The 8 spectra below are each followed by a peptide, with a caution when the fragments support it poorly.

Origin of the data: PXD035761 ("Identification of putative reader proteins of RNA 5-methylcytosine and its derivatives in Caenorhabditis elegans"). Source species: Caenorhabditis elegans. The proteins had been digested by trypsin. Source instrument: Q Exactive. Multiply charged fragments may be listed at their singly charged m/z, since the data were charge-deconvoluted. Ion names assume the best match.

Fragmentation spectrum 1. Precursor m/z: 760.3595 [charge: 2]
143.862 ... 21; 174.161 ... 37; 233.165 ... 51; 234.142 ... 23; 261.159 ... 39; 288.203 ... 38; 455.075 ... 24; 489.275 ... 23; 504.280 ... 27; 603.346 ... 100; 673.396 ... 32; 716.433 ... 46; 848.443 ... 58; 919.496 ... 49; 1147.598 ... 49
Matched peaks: 288.203 -> y(2), 504.280 -> y(4), 603.346 -> y(5), 716.433 -> y(6)
First choice: EEDENWIVSEIR with an M+1 precursor, 90%
Modifications: none
Bond coverage: 4 of 11

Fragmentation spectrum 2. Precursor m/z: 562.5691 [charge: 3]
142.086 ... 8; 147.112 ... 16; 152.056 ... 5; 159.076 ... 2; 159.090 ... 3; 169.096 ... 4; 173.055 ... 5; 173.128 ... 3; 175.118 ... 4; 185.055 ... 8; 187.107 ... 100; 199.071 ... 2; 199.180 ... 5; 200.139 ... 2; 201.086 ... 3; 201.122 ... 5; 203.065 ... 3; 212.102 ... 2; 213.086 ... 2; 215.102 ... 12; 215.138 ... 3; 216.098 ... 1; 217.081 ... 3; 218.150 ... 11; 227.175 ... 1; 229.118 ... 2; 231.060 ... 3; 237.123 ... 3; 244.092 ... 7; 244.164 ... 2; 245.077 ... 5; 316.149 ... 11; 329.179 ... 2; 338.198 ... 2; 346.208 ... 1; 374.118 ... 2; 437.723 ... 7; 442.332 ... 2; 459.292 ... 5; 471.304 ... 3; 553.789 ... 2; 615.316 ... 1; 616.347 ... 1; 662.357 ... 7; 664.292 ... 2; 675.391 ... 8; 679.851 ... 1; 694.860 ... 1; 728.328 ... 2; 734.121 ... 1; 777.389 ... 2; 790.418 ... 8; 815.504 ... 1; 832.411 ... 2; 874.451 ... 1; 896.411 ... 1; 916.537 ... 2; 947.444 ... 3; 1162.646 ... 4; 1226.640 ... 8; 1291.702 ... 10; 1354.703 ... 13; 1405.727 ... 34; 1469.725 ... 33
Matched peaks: 147.112 -> y(1), 244.164 -> y(2), 471.304 -> y(4), 675.391 -> y(6), 338.198 -> y(6)^2, 790.418 -> y(7), 728.328 -> y(12)^2, 231.060 -> b(2), 203.065 -> a(2)
First choice: DDEDEEYN(deam)GFARPK, 75% or other, 25%

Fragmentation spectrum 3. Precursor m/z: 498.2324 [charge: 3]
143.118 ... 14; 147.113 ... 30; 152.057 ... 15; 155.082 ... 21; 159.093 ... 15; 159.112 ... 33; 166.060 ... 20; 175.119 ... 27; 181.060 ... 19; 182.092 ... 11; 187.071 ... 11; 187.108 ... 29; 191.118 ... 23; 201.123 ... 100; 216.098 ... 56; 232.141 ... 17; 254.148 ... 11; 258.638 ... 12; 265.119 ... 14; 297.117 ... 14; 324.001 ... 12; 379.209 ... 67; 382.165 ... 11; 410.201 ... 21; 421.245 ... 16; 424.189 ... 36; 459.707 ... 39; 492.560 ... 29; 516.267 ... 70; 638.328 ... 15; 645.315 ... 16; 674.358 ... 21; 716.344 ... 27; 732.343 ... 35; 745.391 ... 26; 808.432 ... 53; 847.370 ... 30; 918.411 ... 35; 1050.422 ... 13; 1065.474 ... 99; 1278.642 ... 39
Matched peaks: 175.119 -> y(1), 232.141 -> y(2), 379.209 -> y(3), 516.267 -> y(4), 258.638 -> y(4)^2, 645.315 -> y(5), 732.343 -> y(6), 847.370 -> y(7), 424.189 -> y(7)^2, 918.411 -> y(8), 459.707 -> y(8)^2, 1065.474 -> y(9), 182.092 -> b(2)-H2O, 297.117 -> b(3)-H2O, 410.201 -> b(4)-H2O, 492.560 -> precursor-NH3^3, 187.071 -> int. AD
First choice: QADIFADSQ(deam)HFGR, 99%
Modifications: deamidation on Q9
Bond coverage: 9 of 12

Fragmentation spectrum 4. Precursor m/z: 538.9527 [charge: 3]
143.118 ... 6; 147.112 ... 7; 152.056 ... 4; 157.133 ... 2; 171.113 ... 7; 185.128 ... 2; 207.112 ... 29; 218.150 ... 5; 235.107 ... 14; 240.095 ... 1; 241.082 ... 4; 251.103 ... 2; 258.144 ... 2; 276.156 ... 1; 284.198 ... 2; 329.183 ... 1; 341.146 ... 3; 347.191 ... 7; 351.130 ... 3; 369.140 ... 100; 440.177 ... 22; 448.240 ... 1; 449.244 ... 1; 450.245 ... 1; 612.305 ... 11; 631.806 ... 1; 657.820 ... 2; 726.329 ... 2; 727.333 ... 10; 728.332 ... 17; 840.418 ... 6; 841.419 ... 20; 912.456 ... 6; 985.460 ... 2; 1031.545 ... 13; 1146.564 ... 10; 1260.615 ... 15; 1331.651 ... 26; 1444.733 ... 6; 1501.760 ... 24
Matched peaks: 147.112 -> y(1), 276.156 -> y(2), 347.191 -> y(3), 1031.545 -> y(9), 1146.564 -> y(10), 1260.615 -> y(11), 1331.651 -> y(12), 1444.733 -> y(13), 1501.760 -> y(14), 171.113 -> b(2), 284.198 -> b(3), 258.144 -> y(2)-H2O, 329.183 -> y(3)-H2O, 657.820 -> y(12)-NH3^2, 143.118 -> a(2)
First choice: LGLANN(deam)SIRQAEAEK, 90% or LGLAN(deam)NSIRQAEAEK, 5%
The fragments leave the site open.
Modifications: deamidation on N6
Bond coverage: 9 of 14

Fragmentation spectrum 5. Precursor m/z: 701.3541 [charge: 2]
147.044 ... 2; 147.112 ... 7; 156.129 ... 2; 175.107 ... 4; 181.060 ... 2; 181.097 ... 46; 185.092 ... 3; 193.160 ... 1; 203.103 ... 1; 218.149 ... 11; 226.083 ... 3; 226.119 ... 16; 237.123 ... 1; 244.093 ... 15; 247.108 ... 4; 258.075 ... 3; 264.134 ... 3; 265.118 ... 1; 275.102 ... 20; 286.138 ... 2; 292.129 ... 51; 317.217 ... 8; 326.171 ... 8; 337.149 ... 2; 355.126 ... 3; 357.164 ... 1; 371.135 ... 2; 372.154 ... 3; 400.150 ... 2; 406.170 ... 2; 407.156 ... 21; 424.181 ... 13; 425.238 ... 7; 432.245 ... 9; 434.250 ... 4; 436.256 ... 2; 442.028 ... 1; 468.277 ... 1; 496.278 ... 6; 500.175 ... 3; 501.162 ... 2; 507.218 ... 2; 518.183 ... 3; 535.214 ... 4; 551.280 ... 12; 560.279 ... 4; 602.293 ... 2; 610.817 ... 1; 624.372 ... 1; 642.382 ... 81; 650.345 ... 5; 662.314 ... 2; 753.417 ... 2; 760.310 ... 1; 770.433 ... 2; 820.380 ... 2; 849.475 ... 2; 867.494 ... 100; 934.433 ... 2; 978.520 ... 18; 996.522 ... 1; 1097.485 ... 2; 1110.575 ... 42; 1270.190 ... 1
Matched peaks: 147.112 -> y(1), 218.149 -> y(2), 317.217 -> y(3), 432.245 -> y(4), 642.382 -> y(6), 770.433 -> y(7), 867.494 -> y(8), 434.250 -> y(8)^2, 1110.575 -> y(10), 292.129 -> b(2), 407.156 -> b(3), 535.214 -> b(4), 624.372 -> y(6)-H2O, 753.417 -> y(7)-NH3, 849.475 -> y(8)-H2O, 978.520 -> y(9)-NH3, 610.817 -> y(11)-H2O^2, 275.102 -> b(2)-NH3, 518.183 -> b(4)-NH3, 264.134 -> a(2), 507.218 -> a(4), 226.119 -> int. QP, 244.093 -> int. QN(deam), 286.138 -> int. DVA, 326.171 -> int. PLD, 425.238 -> int. PLDV, 436.256 -> int. PQPL, 496.278 -> int. PLDVA, 551.280 -> int. PQPLD, 650.345 -> int. PQPLDV
First choice: YQN(deam)QPQPLDVAK, 80% or YQNQ(deam)PQPLDVAK, 15%
The fragments leave the site open.

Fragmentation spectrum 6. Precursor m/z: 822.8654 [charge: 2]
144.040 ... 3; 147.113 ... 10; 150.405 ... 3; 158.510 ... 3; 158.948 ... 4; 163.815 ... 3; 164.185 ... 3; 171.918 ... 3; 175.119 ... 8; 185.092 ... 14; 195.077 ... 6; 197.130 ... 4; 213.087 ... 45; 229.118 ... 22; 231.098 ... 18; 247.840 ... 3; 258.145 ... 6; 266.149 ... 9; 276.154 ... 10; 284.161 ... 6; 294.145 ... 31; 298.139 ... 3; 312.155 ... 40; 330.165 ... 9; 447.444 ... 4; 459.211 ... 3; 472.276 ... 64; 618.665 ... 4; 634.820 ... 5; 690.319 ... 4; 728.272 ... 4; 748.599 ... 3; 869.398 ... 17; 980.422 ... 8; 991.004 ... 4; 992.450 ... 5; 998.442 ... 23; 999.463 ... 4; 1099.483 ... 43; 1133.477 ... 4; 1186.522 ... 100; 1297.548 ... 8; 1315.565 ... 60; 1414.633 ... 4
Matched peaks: 147.113 -> y(1), 276.154 -> y(2), 472.276 -> y(4), 869.398 -> y(8), 998.442 -> y(9), 1099.483 -> y(10), 1186.522 -> y(11), 1315.565 -> y(12), 1414.633 -> y(13), 231.098 -> b(2), 330.165 -> b(3), 459.211 -> b(4), 258.145 -> y(2)-H2O, 980.422 -> y(9)-H2O, 1297.548 -> y(12)-H2O, 213.087 -> b(2)-H2O, 312.155 -> b(3)-H2O, 197.130 -> int. PV, 229.118 -> int. VE
First choice: ETVESTENGN(-nh3)EPVEK, 35% or ETVESTEN(-nh3)GNEPVEK, 35% or other, 30%
The fragments leave the site open.

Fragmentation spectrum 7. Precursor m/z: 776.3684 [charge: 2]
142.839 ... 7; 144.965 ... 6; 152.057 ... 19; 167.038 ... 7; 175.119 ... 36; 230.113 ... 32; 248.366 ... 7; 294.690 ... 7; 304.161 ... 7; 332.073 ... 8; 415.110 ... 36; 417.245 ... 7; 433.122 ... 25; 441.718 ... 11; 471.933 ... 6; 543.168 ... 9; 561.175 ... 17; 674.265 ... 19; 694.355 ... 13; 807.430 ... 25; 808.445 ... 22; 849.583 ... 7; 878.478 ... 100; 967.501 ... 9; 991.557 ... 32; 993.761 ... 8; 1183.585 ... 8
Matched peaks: 175.119 -> y(1), 304.161 -> y(2), 417.245 -> y(3), 694.355 -> y(5), 807.430 -> y(6), 878.478 -> y(7), 991.557 -> y(8), 332.073 -> b(3), 433.122 -> b(4), 561.175 -> b(5), 674.265 -> b(6), 415.110 -> b(4)-H2O, 543.168 -> b(5)-H2O, 230.113 -> int. TQ
First choice: C(pyrocam)GMTQLALNYIER, 70% or other, 30%

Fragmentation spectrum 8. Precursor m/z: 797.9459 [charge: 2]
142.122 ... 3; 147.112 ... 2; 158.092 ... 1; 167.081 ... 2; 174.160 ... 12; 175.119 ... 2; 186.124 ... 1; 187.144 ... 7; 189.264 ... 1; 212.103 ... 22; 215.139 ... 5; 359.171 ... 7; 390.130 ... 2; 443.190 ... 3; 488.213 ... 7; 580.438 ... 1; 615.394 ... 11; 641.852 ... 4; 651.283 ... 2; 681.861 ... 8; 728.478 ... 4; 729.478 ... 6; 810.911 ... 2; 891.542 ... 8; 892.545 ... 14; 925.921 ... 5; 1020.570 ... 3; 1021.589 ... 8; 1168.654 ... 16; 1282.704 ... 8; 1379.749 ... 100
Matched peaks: 147.112 -> y(1), 615.394 -> y(5), 728.478 -> y(6), 891.542 -> y(7), 215.139 -> b(2), 187.144 -> a(2), 729.478 -> y(6) iso1, 892.545 -> y(7) iso1
First choice: LTPNFEYIAQLRK with an M+2 precursor, 90%
Modifications: none
Bond coverage: 5 of 12